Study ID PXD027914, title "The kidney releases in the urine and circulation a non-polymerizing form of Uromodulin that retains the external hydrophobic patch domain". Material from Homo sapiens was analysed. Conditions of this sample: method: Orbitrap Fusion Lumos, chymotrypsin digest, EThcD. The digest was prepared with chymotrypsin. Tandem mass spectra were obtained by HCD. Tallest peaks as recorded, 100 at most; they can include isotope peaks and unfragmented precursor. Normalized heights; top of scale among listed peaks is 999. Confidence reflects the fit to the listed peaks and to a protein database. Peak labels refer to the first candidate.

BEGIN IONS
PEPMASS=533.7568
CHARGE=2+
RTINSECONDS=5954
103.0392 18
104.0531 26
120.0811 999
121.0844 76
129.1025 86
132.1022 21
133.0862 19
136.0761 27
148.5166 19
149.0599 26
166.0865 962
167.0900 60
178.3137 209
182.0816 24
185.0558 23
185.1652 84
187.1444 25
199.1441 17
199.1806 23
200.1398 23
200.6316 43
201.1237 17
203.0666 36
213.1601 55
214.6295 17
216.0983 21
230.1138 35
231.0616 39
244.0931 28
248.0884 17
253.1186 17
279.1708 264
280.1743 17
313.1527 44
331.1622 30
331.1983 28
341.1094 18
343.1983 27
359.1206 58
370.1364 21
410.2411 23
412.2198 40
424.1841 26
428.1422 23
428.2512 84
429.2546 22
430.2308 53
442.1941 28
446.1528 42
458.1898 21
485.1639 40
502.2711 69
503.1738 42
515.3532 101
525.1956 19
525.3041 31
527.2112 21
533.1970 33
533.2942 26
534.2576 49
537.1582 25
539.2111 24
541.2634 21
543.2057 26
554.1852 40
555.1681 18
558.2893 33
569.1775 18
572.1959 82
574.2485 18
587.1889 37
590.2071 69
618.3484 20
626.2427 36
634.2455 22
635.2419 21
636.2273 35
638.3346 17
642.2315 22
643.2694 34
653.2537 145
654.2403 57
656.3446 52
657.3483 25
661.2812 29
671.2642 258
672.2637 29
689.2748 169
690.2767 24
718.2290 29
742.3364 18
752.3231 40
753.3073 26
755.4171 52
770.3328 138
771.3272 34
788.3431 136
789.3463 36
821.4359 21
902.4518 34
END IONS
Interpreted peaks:
120.08  F immonium
121.08  F immonium 13C
166.09  y1
167.09  y1 13C
185.17  internal VI-CO
199.14  internal VV
203.07  a2
213.16  internal VI
216.10  internal QS
231.06  b2
244.09  internal DQ
279.17  y2
280.17  y2 13C
331.16  internal SGSV
341.11  b3-H2O
343.20  internal GSVV
359.12  b3
428.14  b4-H2O
446.15  b4
485.16  b5-H2O
503.17  b5
572.20  b6-H2O
590.21  b6
661.28  a7
671.26  b7-H2O
672.26  b7-H2O 13C
689.27  b7
690.28  b7 13C
770.33  b8-H2O
788.34  b8
789.35  b8 13C
Interpretation: DDQSGSVVIF - almost certain, 99%
Mods: none
Chemical formula: C46H71N11O18
Calculated monoisotopic mass: 1065.4979 Da
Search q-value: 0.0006
Observed mass: 1065.499 Da
Cleavage: one end was not made by the enzyme
Order taken from the database: none